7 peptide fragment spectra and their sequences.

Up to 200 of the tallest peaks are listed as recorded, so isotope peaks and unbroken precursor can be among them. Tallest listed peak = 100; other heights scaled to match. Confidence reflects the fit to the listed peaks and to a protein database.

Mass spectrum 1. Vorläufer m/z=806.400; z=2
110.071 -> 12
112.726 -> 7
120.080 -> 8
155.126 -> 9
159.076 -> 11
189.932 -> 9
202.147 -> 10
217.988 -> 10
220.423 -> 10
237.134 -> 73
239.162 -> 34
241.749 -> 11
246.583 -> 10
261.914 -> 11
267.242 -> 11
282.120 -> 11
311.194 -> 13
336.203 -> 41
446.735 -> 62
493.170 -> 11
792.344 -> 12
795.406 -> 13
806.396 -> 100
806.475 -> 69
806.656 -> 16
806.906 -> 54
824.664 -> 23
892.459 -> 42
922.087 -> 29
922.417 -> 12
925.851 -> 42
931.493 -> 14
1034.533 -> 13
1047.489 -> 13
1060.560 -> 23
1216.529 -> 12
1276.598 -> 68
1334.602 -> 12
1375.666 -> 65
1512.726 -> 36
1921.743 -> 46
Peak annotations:
110.071 immonium H
120.080 immonium F
155.126 y1
237.134 b2
336.203 b3
792.344 b7-NH3
806.396 p 2+
1047.489 y9
1216.529 b10
1276.598 y11
1375.666 y12
1512.726 y13
Best hit: VHVTQEDFEMAVAK[+8.0142] (probable, 90%)

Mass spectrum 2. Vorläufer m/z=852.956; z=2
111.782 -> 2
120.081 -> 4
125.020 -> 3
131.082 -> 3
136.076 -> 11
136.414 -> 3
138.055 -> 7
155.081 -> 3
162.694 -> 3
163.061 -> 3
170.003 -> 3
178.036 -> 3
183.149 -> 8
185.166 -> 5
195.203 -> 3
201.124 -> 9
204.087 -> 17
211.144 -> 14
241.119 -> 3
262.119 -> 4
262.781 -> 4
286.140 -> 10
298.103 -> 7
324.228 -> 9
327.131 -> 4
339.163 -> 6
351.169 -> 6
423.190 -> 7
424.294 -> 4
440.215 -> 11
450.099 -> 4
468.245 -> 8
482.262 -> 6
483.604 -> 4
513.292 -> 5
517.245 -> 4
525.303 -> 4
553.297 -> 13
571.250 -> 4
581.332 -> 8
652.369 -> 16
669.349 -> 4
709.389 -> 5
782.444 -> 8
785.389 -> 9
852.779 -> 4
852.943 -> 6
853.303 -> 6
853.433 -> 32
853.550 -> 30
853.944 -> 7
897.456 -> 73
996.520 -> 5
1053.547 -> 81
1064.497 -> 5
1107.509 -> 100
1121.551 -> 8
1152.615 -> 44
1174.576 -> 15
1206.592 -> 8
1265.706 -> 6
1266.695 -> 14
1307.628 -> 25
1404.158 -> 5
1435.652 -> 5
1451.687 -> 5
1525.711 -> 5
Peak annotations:
120.081 immonium F
183.149 PL-CO internal
211.144 PL internal
324.228 PLL internal
327.131 b3
423.190 b4-NH3
440.215 b4
513.292 y4
525.303 a5
553.297 b5
652.369 b6
709.389 b7
897.456 y8
996.520 y9
1053.547 y10
1152.615 y11
1265.706 y12
Best hit: NDPLLVGVPASENPFK[+8.0142] (probable, 90%)

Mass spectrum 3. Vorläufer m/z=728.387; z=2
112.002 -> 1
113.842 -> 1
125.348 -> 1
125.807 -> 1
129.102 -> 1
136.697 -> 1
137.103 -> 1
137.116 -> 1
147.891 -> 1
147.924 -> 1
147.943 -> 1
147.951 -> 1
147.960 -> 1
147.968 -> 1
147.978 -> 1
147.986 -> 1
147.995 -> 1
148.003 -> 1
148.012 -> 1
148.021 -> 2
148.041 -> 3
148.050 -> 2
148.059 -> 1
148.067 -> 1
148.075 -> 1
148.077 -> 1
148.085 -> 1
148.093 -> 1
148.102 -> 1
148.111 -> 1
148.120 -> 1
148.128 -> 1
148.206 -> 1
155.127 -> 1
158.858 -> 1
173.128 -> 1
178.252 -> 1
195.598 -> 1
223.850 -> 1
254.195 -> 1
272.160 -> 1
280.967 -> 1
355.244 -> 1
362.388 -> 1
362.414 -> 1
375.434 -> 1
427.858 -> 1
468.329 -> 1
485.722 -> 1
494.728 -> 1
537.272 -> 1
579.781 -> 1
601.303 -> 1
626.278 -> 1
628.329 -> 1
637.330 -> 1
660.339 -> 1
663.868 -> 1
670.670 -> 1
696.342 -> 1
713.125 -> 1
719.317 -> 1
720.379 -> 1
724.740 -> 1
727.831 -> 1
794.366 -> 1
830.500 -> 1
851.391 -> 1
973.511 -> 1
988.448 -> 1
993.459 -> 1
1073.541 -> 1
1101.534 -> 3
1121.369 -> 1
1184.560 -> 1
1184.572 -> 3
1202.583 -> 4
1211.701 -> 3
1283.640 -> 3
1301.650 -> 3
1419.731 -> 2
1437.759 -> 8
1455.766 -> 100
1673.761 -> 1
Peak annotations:
137.116 y1-H2O
155.127 y1
254.195 y2
355.244 y3
468.329 y4
485.722 b9-H2O 2+
494.728 b9 2+
626.278 b5
663.868 y12 2+
830.500 y8
851.391 b8
988.448 b9
1073.541 a10
1101.534 b10
1184.572 b11-H2O
1202.583 b11
1211.701 y11
1283.640 b12-H2O
1301.650 b12
1455.766 p
Best hit: EDSQR[+10.0083]PGAHLTVK[+8.0142] (probable, 90%)

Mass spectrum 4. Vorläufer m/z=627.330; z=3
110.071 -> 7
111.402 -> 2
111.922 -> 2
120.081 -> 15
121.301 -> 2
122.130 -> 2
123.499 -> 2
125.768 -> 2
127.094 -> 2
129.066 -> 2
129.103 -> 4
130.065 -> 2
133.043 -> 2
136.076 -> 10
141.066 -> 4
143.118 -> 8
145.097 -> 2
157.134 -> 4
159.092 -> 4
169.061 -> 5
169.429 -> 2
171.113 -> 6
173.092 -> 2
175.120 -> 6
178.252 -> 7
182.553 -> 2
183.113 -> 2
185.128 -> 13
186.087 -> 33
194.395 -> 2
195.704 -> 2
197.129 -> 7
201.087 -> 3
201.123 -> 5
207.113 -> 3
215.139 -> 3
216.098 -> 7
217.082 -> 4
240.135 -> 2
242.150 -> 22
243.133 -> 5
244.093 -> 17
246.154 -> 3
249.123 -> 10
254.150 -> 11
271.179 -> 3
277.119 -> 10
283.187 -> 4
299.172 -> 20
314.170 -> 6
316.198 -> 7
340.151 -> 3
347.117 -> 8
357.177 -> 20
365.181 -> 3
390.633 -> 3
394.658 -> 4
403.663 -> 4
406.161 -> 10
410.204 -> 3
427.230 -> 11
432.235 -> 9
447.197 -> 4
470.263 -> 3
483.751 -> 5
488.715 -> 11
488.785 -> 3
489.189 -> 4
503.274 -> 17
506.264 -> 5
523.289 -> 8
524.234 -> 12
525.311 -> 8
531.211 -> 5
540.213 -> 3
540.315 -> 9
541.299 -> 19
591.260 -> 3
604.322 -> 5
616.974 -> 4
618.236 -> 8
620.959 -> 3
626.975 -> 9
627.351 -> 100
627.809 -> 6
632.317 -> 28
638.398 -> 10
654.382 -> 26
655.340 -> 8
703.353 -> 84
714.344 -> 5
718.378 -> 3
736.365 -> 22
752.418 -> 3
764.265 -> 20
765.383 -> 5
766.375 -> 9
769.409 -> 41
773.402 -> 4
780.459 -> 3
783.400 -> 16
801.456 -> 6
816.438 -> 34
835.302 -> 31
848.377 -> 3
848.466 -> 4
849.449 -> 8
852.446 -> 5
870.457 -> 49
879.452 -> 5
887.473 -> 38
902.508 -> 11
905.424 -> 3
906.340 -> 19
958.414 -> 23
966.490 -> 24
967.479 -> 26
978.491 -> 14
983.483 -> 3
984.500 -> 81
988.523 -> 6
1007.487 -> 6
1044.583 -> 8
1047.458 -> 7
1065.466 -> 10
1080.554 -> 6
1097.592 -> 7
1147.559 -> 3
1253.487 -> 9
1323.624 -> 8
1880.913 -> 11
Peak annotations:
169.061 b2-NH3
185.128 y1
186.087 b2
271.179 a3
299.172 b3
314.170 y2
357.177 QID internal
410.204 b4-NH3
427.230 b4
470.263 LQID internal
483.751 y8-H2O 2+
523.289 b5-NH3
540.315 b5
541.299 y4
604.322 y10-H2O 2+
627.351 a6
654.382 y5
655.340 b6
718.378 y12-H2O 2+
765.383 b7-H2O
766.375 b7-NH3
769.409 y6
783.400 b7
852.446 y7-H2O
870.457 y7
879.452 b8-NH3
966.490 y8-H2O
967.479 y8-NH3
984.500 y8
1080.554 y9-NH3
1097.592 y9
Best hit: ANLQIDQINTDLNLER[+10.0083] (confident, 99%)

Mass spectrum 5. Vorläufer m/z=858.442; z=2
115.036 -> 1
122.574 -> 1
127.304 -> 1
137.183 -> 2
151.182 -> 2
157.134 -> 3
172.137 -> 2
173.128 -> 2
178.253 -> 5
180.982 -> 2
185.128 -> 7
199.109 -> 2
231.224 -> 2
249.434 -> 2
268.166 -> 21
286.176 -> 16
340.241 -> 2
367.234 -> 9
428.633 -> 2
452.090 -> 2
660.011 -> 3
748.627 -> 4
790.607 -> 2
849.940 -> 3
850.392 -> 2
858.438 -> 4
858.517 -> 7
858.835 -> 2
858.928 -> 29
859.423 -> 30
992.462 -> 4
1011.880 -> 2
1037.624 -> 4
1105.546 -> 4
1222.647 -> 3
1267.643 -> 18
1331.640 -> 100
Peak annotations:
157.134 a2
185.128 b2
268.166 b3-H2O
286.176 b3
367.234 b4-H2O
858.438 p 2+
992.462 y8
1105.546 y9
1267.643 y11-CH4SO
1331.640 y11
Best hit: ALTVPELTQQM[+15.9949]FDAK[+8.0142] (probable, 90%)

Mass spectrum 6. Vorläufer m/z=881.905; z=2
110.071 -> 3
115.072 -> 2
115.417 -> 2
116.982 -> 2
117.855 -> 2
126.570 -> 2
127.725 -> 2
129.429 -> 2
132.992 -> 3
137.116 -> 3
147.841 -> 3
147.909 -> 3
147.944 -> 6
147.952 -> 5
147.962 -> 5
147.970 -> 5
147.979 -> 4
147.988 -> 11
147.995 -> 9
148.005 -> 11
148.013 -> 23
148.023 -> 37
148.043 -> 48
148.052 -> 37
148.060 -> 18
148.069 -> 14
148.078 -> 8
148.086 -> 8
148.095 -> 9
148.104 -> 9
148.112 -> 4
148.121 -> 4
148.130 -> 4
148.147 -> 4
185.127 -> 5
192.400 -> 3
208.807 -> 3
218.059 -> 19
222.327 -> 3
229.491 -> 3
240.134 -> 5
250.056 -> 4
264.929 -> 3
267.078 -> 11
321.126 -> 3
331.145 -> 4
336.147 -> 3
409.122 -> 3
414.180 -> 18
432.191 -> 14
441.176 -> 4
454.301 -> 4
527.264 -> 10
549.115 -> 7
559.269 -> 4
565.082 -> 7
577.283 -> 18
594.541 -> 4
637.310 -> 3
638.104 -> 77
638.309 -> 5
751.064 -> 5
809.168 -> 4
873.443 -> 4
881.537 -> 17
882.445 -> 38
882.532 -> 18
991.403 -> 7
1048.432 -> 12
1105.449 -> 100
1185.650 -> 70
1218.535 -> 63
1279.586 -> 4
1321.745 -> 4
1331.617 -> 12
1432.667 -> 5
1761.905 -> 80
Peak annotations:
137.116 y1-H2O
218.059 b2
331.145 b3
414.180 b4-H2O
432.191 b4
527.264 b5-H2O
991.403 y9
1048.432 y10
1105.449 y11
1218.535 y12
1331.617 y13
1432.667 y14
Best hit: GC[+57.0215]ITIIGGGDTATC[+57.0215]C[+57.0215]AK[+8.0142] (probable, 90%)

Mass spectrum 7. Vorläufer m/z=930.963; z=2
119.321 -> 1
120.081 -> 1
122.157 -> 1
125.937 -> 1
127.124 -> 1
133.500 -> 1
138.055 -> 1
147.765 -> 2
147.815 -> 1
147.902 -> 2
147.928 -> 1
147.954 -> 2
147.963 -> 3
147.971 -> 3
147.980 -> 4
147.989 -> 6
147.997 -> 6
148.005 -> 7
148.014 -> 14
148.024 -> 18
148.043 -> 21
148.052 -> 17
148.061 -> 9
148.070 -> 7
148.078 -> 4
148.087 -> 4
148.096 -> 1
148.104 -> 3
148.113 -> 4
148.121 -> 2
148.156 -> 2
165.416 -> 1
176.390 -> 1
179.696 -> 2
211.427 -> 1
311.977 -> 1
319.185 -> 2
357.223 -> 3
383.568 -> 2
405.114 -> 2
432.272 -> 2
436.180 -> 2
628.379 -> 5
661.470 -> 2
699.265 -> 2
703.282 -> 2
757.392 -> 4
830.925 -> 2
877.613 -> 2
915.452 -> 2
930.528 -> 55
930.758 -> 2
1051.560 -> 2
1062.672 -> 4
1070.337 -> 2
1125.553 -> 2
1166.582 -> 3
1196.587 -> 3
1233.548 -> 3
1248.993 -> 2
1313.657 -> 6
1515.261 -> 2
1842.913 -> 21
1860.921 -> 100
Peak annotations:
120.081 immonium F
357.223 y3
628.379 y6
757.392 y14 2+
830.925 y15 2+
915.452 y9
1051.560 y10
1166.582 y11
1233.548 b11
1313.657 y12
1860.921 p
Best hit: EAFSLFDK[+8.0142]DGDGTITTK[+8.0142] (probable, 90%)

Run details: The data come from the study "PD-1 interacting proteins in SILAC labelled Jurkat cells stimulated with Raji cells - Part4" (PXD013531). The origin of the sample is Homo sapiens. Digested with trypsin. Measured on Orbitrap Fusion Lumos. The peak lists were processed by MaxQuant, which moves fragments of known charge to their 1+ m/z.